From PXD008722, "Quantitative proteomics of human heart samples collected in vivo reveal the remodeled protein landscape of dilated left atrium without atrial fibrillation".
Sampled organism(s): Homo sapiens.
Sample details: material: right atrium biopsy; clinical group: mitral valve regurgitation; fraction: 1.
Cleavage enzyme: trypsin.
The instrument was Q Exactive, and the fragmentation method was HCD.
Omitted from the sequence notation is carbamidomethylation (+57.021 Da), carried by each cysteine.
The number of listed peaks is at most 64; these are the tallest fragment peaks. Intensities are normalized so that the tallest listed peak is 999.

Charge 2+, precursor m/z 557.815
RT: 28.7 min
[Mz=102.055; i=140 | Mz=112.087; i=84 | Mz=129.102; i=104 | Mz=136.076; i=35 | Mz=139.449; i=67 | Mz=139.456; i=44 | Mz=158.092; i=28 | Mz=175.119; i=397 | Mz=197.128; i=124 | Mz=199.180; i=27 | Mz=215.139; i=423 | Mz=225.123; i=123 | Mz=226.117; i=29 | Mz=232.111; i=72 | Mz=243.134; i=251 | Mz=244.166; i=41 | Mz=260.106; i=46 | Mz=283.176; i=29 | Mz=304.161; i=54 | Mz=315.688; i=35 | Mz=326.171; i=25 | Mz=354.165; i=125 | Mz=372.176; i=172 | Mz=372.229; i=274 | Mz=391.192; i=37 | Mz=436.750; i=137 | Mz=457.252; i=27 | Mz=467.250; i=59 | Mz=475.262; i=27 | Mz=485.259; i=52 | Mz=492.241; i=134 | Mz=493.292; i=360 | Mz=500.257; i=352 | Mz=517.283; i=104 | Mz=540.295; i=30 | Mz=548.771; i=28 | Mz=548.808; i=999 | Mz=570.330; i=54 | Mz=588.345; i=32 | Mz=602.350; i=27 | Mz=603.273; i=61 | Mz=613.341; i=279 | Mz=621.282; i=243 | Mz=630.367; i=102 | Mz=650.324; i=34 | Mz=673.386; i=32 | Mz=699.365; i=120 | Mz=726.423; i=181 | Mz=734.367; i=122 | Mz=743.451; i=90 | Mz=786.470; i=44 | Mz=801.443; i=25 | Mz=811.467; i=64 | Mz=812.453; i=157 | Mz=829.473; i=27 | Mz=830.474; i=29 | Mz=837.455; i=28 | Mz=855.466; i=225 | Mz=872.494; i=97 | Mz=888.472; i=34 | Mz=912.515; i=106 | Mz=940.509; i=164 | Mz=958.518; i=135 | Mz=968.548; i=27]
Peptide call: ELELLGRER
Estimated confidence: 99%
Modifications: none
Formula: C47H83N15O16
Monoisotopic mass: 1113.6142 Da
Share of listed intensity explained: 72%
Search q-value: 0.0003
Protein: Peripherin (PRPH, P41219)
Location: 154-162
Observed mass: 1113.615 Da
Residues whose order the peaks leave open: G6-R7
Fragment assignments:
ion	m/z
y1	175.119
y2	304.161
y4	517.283
y5	630.367
y5^2+	315.688
y6	743.451
y6^2+	372.229
y7	872.494
y7^2+	436.750
y8^2+	493.292
b2	243.134
b3	372.176
b4	485.259
b7	811.467
b8	940.509
y1-17	158.092
y4-17	500.257
y5-17	613.341
y6-17	726.423
y7-17	855.466
y8-17	968.548
b2-18	225.123
b3-18	354.165
b4-18	467.250
a1	102.055
a2	215.139
a8	912.515
parent-18^2+	548.808
R-17 immonium	112.087